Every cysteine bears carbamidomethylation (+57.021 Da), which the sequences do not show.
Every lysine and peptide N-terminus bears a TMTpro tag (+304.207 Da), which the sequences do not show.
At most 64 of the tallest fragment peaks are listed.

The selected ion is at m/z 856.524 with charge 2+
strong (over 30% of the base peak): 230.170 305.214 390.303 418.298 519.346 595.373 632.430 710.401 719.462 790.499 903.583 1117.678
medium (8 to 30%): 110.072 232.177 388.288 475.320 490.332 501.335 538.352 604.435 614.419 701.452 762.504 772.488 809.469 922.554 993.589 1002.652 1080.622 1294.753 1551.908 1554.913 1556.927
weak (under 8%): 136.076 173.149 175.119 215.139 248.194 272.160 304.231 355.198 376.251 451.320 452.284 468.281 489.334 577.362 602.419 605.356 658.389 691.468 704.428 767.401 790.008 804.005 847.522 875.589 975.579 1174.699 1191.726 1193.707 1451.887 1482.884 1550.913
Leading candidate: LTLSALVDGKS 99%
Modified residues: only the fixed ones; Elemental formula: C64[13C]14H136N14[15N]4O23; Bond coverage: 10 of 10; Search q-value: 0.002; Source protein: Non-selective voltage-gated ion channel VDAC2 (VDAC2, P45880); Protein positions: 268-278; Neutral mass: 1711.033 Da; Termini: one end was not made by the enzyme; Residues the ladder does not order: none
Peak identities: int TL (215.14), int LSA (272.16), whole tag (305.21), a1 (390.30), b1 (418.30), int GK (490.33), b2-H2O (501.34), b2 (519.35), y2 (538.35), y3-H2O (577.36), y3 (595.37), a3 (604.44), int DGK (605.36), b3-H2O (614.42), b3 (632.43), a4 (691.47), b4-H2O (701.45), int VDGK (704.43), y4 (710.40), b4 (719.46), a5 (762.50), b5-H2O (772.49), b5 (790.50), b10++ (804.01), y5 (809.47), p-H2O++ (847.52), a6 (875.59), b6 (903.58), y6 (922.55), y7-H2O (975.58), y7 (993.59), b7 (1002.65), y8 (1080.62), b8 (1117.68), b9 (1174.70), y9 (1193.71), y10 (1294.75)

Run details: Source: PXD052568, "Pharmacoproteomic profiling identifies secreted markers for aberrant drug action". This one is from Homo sapiens. The peptides come from proteins digested with trypsin.